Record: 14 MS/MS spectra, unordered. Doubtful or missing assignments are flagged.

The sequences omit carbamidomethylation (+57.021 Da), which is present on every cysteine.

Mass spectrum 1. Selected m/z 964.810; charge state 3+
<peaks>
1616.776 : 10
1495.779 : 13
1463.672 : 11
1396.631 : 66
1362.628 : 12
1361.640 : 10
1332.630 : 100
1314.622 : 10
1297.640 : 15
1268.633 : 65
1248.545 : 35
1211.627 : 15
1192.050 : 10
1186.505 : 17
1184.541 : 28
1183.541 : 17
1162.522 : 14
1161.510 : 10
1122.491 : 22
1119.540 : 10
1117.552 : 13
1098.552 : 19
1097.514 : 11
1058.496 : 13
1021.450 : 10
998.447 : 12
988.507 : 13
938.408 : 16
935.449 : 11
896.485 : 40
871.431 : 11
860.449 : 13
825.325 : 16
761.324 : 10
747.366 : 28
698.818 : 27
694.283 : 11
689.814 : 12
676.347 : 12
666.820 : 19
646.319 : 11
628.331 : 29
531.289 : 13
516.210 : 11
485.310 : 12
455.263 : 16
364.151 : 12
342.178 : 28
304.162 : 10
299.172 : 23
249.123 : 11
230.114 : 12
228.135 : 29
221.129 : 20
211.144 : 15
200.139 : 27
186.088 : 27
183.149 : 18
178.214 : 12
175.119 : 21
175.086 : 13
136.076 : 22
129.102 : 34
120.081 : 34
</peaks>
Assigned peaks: y1 = 175.119, y2 = 304.162, y5 = 694.283, y6 = 825.325, y7 = 938.408, y11 = 1396.631, y11²⁺ = 698.818, b2 = 228.135, b3 = 342.178, b4 = 455.263, b8 = 896.485, b9 = 1098.552, y6-CH4SO = 761.324, y8-CH4SO = 1021.450, y9-CH4SO = 1122.491, y11-CH4SO = 1332.630, y11-CH4SO²⁺ = 666.820, y11-H2O²⁺ = 689.814, y15-CH4SO = 1616.776, y19-H2O²⁺ = 1097.514, a2 = 200.139, internal AGG = 186.088, internal IAGG = 299.172, internal PTDW(ox) = 516.210
Plausible peptides:
- NLNLKPTDW(ox)IAGGVPLTM(ox)LMNM(ox)EER isolated at M+1 (95%)
Modified residues: oxidation on W9, oxidation on M18 and oxidation on M22; Matched intensity: 46%; Backbone bonds with an ion: 11 of 24

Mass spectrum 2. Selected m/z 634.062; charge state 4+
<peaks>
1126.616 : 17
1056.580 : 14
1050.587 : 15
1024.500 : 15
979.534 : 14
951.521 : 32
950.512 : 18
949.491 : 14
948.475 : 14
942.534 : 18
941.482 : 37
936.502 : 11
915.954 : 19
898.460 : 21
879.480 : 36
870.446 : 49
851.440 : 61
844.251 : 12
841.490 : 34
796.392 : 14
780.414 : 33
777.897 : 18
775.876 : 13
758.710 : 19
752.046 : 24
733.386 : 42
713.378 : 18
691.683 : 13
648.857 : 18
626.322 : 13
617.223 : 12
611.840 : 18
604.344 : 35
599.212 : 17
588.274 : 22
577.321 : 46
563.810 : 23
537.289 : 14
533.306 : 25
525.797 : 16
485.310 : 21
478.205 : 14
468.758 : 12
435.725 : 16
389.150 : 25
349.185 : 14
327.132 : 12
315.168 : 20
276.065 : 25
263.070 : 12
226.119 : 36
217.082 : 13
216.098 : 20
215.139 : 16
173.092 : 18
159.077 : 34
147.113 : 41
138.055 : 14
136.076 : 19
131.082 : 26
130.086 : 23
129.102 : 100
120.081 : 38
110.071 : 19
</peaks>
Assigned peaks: no assignments
Plausible peptides: unassigned

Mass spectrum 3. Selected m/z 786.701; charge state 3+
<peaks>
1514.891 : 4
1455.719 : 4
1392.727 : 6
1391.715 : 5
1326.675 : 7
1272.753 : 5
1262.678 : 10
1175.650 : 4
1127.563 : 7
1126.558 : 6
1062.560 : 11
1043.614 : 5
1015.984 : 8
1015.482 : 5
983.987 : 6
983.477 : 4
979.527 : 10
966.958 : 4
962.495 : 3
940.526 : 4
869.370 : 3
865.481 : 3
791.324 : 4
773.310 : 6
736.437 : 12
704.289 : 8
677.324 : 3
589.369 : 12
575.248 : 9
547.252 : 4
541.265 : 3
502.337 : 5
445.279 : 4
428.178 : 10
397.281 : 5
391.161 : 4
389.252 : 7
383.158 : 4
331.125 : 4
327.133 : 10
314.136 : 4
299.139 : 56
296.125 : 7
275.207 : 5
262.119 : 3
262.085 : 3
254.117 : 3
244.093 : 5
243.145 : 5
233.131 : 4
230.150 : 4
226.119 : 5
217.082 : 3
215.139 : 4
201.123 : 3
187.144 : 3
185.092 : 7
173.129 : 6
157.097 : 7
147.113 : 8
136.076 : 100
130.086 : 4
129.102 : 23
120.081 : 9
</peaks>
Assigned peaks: y1 = 147.113, y2 = 275.207, y3 = 389.252, y4 = 502.337, y5 = 589.369, y6 = 736.437, y7 = 865.481, y8 = 979.527, y9 = 1126.558, y11 = 1326.675, y12 = 1455.719, y16²⁺ = 966.958, y17²⁺ = 1015.482, y17³⁺ = 677.324, b2 = 327.133, y1-H2O = 129.102, y1-NH3 = 130.086, y8-NH3 = 962.495, y9-CH4SO = 1062.560, y10-CH4SO = 1175.650, y11-CH4SO = 1262.678, y12-CH4SO = 1391.715, y17-CH4SO²⁺ = 983.477, a2 = 299.139, internal PS-CO = 157.097, internal SI-CO = 173.129, internal PS = 185.092, internal SI = 201.123, internal SE = 217.082, internal NK = 243.145, internal EN = 244.093, internal M(ox)N = 262.085, internal NF = 262.119, internal PSE-H2O = 296.125, internal PSE = 314.136, internal SEN = 331.125, internal ENF = 391.161, internal PSEN = 428.178, internal PSENF = 575.248, internal PSENFE = 704.289, F immonium = 120.081, Y immonium = 136.076, y17-CH4SO²⁺ M+1 = 983.987, y17²⁺ M+1 = 1015.984, y9 M+1 = 1127.563, y12-CH4SO M+1 = 1392.727
Plausible peptides:
- YYPSENFESIM(ox)NEFSLNKK isolated at M+2 (99%)
Modified residues: oxidation on M11; Matched intensity: 86%; Backbone bonds with an ion: 13 of 18

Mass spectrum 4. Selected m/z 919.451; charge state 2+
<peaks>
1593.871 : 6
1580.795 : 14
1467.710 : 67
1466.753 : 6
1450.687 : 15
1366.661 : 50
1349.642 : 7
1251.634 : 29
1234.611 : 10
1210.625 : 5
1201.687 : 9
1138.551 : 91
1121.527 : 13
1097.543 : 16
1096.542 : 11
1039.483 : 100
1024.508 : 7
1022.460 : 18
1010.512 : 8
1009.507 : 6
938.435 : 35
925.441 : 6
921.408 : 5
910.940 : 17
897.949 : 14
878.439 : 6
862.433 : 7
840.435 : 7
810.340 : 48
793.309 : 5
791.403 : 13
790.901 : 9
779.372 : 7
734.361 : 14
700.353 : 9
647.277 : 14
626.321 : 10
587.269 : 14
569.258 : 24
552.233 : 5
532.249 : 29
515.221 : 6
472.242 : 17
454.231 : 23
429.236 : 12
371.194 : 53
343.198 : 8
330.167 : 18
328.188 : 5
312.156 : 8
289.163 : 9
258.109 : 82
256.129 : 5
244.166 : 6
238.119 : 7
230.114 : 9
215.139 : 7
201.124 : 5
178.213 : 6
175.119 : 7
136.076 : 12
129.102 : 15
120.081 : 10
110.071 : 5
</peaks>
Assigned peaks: y2 = 289.163, y4 = 532.249, y5 = 647.277, y6 = 810.340, y7 = 938.435, y8 = 1039.483, y9 = 1138.551, y10 = 1251.634, y10²⁺ = 626.321, y11 = 1366.661, y12 = 1467.710, y12²⁺ = 734.361, y13 = 1580.795, y13²⁺ = 790.901, y14²⁺ = 840.435, y4-NH3 = 515.221, y6-NH3 = 793.309, y7-NH3 = 921.408, y8-NH3 = 1022.460, y9-NH3 = 1121.527, y10-NH3 = 1234.611, y11-NH3 = 1349.642, y12-NH3 = 1450.687, internal VT = 201.124, internal LT = 215.139, internal LTD-H2O = 312.156, internal DIV = 328.188, internal LTD = 330.167, internal VLTD = 429.236, Y immonium = 136.076, y13²⁺ M+1 = 791.403
Plausible peptides:
- (ac)-DVLTDIVTKYDNERN isolated at M+1 (99%)
Modified residues: acetylation on the N-terminus; Matched intensity: 61%; Backbone bonds with an ion: 12 of 14

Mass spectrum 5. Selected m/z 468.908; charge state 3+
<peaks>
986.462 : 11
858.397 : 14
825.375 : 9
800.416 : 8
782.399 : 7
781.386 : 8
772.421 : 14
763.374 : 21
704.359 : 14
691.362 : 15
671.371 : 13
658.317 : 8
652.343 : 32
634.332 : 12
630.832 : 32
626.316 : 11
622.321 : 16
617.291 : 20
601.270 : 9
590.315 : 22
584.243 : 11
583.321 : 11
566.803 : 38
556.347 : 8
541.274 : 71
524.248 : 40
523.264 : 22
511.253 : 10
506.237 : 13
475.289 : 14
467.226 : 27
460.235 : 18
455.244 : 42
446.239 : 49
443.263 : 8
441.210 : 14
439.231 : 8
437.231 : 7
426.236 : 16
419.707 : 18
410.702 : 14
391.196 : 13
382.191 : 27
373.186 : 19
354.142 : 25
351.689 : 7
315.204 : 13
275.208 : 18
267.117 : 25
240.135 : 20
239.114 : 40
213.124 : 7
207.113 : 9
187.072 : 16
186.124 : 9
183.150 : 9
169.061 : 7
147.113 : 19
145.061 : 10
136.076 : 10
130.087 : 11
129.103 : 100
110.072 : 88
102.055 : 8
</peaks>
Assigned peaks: y1 = 147.113, y2 = 275.208, y4 = 475.289, y5 = 590.315, y6 = 691.362, y10²⁺ = 566.803, y11²⁺ = 630.832, y1-H2O = 129.103, y1-NH3 = 130.087, y11-NH3²⁺ = 622.321, E immonium = 102.055
Plausible peptides:
- (ac)-TQGRDLTDAEKK isolated at M+1 (90%)
- (ac)-TQ(deam)GRDLTDAEKK (5%)
Either deamidation, or the instrument picked a heavier isotope.
Modified residues: acetylation on the N-terminus; Matched intensity: 23%; Backbone bonds with an ion: 7 of 11

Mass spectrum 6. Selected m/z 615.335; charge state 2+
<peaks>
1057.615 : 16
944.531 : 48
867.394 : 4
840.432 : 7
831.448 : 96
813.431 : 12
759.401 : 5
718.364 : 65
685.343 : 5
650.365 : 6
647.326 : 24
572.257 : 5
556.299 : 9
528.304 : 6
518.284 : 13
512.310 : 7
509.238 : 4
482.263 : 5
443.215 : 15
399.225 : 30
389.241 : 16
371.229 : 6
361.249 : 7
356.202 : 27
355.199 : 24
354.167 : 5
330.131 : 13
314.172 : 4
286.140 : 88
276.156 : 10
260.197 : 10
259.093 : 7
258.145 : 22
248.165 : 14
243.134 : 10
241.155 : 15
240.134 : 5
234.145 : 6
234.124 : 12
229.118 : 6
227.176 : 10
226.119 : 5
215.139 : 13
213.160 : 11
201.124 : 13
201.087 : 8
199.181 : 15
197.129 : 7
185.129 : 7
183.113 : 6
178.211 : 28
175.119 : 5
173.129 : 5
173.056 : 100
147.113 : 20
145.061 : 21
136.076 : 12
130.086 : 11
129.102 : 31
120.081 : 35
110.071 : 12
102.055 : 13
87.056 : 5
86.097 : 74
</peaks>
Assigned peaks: y1 = 147.113, y2 = 276.156, y3 = 389.241, y4 = 518.284, y5 = 647.326, y6 = 718.364, y7 = 831.448, y8 = 944.531, y9 = 1057.615, b7 = 840.432, y1-H2O = 129.102, y1-NH3 = 130.086, y2-H2O = 258.145, y3-H2O = 371.229, y7-H2O = 813.431, internal LAE = 314.172, internal AEE = 330.131, internal LAEE = 443.215, L/I immonium = 86.097, E immonium = 102.055
Plausible peptides:
- (ac)-EIILAEELEK isolated at M+1 (90%)
Modified residues: acetylation on the N-terminus; Matched intensity: 45%; Backbone bonds with an ion: 9 of 9

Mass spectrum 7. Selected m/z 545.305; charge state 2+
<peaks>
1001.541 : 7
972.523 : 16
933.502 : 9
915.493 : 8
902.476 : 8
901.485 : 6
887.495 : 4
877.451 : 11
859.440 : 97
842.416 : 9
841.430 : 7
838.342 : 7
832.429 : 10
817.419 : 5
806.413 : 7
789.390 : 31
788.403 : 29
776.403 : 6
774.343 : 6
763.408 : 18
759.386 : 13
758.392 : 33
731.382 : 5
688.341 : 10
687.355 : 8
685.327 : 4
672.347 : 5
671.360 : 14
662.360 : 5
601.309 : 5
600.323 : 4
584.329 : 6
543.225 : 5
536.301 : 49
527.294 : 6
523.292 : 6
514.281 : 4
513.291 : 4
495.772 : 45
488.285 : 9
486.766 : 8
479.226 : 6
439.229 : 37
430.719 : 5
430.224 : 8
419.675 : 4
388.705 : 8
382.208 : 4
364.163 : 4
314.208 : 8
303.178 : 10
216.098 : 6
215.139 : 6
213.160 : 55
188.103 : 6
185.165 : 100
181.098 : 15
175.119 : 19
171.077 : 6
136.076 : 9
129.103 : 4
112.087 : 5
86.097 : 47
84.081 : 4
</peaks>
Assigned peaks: no assignments
Plausible peptides: no confident match

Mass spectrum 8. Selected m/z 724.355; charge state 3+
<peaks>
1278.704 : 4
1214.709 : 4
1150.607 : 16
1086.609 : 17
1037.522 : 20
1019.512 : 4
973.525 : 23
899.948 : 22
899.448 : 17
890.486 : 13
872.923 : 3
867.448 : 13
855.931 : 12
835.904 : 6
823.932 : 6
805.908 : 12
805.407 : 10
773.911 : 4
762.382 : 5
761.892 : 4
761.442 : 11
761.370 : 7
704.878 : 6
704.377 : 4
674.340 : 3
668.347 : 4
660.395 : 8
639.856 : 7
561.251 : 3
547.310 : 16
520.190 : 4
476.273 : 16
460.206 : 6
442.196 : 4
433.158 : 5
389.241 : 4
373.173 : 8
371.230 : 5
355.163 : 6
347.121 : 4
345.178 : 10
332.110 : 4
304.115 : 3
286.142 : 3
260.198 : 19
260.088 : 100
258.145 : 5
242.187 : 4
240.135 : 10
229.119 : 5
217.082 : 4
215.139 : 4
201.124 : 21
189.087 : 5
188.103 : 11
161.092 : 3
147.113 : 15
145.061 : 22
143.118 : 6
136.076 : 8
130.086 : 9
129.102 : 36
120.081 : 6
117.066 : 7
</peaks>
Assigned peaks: y1 = 147.113, y2 = 260.198, y3 = 389.241, y4 = 476.273, y5 = 547.310, y6 = 660.395, y7 = 761.442, y8 = 890.486, y9 = 1037.522, y10 = 1150.607, y11 = 1278.704, y11²⁺ = 639.856, y12²⁺ = 704.377, y13²⁺ = 761.892, y14²⁺ = 805.407, y15²⁺ = 855.931, y16²⁺ = 899.448, b2 = 145.061, b3 = 260.088, b4 = 373.173, b5 = 460.206, b6 = 561.251, y1-H2O = 129.102, y1-NH3 = 130.086, y2-H2O = 242.187, y3-H2O = 371.230, y9-CH4SO = 973.525, y9-H2O = 1019.512, y10-CH4SO = 1086.609, y11-CH4SO = 1214.709, y15-CH4SO²⁺ = 823.932, y16-CH4SO²⁺ = 867.448, b4-H2O = 355.163, b5-H2O = 442.196, a2 = 117.066, a4 = 345.178, internal ST-CO = 161.092, internal ST = 189.087, internal LS = 201.124, internal TI = 215.139, internal SE = 217.082, internal DL = 229.119, internal EK-H2O = 240.135, internal EK = 258.145, internal GDL = 286.142, internal TSD = 304.115, internal SDE = 332.110, internal TSDE = 433.158, y12²⁺ M+1 = 704.878, y13²⁺ M+1 = 762.382, y14²⁺ M+1 = 805.908, y16²⁺ M+1 = 899.948
Plausible peptides:
- SGDLSTSDEKIM(ox)ETIASELK isolated at M+1 (99%)
Modified residues: oxidation on M12; Matched intensity: 90%; Backbone bonds with an ion: 18 of 19

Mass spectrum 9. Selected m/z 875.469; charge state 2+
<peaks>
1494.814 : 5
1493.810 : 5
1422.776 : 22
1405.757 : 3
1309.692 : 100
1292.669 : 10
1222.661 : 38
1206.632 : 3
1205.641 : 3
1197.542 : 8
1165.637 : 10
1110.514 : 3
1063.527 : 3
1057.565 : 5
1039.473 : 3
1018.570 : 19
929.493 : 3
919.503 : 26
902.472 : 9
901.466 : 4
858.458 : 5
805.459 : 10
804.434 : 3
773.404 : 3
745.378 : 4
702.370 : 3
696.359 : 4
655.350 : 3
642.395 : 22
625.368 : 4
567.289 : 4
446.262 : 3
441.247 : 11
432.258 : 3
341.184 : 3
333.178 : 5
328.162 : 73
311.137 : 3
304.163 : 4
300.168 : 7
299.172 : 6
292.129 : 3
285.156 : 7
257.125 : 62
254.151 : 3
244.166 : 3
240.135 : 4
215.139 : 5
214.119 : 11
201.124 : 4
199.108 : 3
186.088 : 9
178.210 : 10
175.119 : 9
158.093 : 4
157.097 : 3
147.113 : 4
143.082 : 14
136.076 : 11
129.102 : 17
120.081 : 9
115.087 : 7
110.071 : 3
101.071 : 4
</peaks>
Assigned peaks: y1 = 175.119, y2 = 304.163, y3 = 432.258, y5 = 642.395, y6 = 805.459, y7 = 919.503, y8 = 1018.570, y9 = 1165.637, y10 = 1222.661, y11 = 1309.692, y11²⁺ = 655.350, y12 = 1422.776, y13 = 1493.810, y1-NH3 = 158.093, y5-NH3 = 625.368, y7-NH3 = 902.472, y10-NH3 = 1205.641, y11-NH3 = 1292.669, y12-NH3 = 1405.757, internal IS = 201.124, internal VN = 214.119, internal SGF = 292.129, F immonium = 120.081, Y immonium = 136.076, y10-NH3 M+1 = 1206.632, y13 M+1 = 1494.814
Plausible peptides:
- (ac)-VN(deam)AISGFVNYPLKER (90%)
Modified residues: acetylation on the N-terminus and deamidation on N2; Matched intensity: 52%; Backbone bonds with an ion: 12 of 14

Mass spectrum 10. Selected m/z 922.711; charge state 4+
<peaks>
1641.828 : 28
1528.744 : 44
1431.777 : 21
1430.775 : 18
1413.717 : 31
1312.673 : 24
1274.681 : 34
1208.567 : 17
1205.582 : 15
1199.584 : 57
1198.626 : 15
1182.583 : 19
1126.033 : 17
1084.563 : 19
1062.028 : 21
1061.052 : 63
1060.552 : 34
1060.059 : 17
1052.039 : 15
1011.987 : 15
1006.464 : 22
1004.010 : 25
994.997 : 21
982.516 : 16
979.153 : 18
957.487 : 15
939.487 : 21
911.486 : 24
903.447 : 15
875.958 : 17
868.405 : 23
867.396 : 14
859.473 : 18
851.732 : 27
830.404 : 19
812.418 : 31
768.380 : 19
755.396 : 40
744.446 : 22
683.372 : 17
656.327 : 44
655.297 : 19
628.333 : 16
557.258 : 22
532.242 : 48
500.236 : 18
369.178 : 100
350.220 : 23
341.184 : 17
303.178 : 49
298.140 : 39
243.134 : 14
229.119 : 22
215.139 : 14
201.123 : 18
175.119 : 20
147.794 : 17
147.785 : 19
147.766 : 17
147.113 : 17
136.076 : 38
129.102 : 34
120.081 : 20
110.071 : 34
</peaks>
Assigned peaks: no assignments
Plausible peptides: no reliable match

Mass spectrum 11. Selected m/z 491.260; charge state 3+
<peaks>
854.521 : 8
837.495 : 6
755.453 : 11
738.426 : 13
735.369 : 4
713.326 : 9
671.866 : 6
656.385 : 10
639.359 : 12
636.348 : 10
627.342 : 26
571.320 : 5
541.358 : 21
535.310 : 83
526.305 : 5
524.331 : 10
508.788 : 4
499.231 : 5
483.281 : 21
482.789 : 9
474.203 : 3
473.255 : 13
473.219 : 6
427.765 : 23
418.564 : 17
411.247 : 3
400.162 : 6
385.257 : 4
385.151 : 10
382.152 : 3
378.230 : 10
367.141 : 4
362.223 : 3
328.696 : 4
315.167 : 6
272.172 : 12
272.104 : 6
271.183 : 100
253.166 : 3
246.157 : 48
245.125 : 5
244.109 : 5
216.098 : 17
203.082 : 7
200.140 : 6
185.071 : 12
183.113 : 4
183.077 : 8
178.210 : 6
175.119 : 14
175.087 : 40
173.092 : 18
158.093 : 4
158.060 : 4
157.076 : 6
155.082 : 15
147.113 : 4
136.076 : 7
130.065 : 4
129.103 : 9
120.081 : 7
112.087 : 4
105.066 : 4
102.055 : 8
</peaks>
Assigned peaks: y1 = 175.119, y2 = 272.172, y4 = 541.358, y4²⁺ = 271.183, y5 = 656.385, y5²⁺ = 328.696, y6 = 755.453, y6²⁺ = 378.230, y7 = 854.521, y7²⁺ = 427.765, y9²⁺ = 535.310, y10²⁺ = 636.348, y11²⁺ = 671.866, y1-NH3 = 158.093, y3-NH3 = 411.247, y4-NH3 = 524.331, y5-NH3 = 639.359, y6-NH3 = 738.426, y7-NH3 = 837.495, y8-H2O²⁺ = 482.789, y8-NH3²⁺ = 483.281, y9-H2O²⁺ = 526.305, y10-H2O²⁺ = 627.342, b2-H2O = 183.077, b3-H2O = 385.151, a1 = 102.055, a2 = 173.092, internal SQ = 216.098, internal SQV = 315.167, R-NH3 immonium = 112.087
Plausible peptides:
- EAW(ox)SQVVDLRPR (99%)
Modified residues: oxidation on W3; Matched intensity: 63%; Backbone bonds with an ion: 9 of 11

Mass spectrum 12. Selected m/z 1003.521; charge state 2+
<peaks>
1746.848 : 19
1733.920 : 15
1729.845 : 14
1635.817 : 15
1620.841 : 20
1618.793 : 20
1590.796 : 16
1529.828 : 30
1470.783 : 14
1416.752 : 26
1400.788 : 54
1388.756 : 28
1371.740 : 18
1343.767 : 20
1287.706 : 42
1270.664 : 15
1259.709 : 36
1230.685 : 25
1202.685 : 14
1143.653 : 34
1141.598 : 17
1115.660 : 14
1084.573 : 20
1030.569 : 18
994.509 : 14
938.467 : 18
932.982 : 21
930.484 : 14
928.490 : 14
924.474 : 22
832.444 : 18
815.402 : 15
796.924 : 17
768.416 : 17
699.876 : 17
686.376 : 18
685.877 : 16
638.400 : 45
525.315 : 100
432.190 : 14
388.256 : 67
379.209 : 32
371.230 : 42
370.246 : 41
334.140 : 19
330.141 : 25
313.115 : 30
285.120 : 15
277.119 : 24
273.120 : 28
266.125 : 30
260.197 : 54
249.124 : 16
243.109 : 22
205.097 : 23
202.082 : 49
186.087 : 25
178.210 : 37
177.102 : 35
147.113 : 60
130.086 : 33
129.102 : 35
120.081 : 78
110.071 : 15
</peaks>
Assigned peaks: no assignments
Plausible peptides: unknown

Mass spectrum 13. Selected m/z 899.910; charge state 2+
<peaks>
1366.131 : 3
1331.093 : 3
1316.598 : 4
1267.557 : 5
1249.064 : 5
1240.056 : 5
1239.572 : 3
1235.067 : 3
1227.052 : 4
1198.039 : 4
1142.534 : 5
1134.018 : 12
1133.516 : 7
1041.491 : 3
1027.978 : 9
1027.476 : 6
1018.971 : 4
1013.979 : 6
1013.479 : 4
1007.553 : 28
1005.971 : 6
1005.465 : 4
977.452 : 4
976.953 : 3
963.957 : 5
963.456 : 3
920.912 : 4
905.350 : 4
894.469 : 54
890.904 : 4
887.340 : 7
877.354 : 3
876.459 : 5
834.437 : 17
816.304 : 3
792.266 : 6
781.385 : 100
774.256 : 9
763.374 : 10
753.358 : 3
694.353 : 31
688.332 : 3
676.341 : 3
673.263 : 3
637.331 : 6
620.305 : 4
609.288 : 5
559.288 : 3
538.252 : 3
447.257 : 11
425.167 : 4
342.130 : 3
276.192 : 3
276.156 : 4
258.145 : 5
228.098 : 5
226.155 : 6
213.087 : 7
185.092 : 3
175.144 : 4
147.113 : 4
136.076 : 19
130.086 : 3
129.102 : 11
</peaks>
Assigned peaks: no assignments
Plausible peptides: none found

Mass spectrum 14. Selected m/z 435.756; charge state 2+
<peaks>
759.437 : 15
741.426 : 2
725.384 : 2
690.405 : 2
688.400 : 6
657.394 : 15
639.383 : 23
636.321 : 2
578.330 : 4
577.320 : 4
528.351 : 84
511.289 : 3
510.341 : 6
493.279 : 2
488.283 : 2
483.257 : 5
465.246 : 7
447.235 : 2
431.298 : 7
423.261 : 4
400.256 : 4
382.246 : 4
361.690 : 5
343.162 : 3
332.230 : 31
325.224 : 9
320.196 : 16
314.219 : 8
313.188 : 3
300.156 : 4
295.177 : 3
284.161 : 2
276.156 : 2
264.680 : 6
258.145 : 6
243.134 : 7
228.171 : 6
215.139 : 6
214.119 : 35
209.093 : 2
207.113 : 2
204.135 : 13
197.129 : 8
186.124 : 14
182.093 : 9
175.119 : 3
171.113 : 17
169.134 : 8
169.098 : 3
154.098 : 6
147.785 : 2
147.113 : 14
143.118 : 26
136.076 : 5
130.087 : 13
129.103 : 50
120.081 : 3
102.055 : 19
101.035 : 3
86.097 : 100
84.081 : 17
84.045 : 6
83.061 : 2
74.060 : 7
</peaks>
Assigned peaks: y1 = 147.113, y2 = 204.135, y3 = 332.230, y4 = 431.298, y5 = 528.351, y5²⁺ = 264.680, y6 = 657.394, y1-H2O = 129.103, y1-NH3 = 130.087, y2-H2O = 186.124, y3-H2O = 314.219, y6-H2O = 639.383, y6-H2O²⁺ = 320.196, internal PV-CO = 169.134, internal PV = 197.129, internal LE-CO = 215.139, internal VK = 228.171, internal LE = 243.134, internal PVK = 325.224, internal PVKG = 382.246, E-H2O immonium = 84.045, K-NH3 immonium = 84.081, L/I immonium = 86.097, E immonium = 102.055
Plausible peptides:
- (ac)-GLEPVKGK isolated at M+1 (90%)
Modified residues: acetylation on the N-terminus; Matched intensity: 68%; Backbone bonds with an ion: 6 of 7

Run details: In terms of species, the sample is from Borreliella burgdorferi. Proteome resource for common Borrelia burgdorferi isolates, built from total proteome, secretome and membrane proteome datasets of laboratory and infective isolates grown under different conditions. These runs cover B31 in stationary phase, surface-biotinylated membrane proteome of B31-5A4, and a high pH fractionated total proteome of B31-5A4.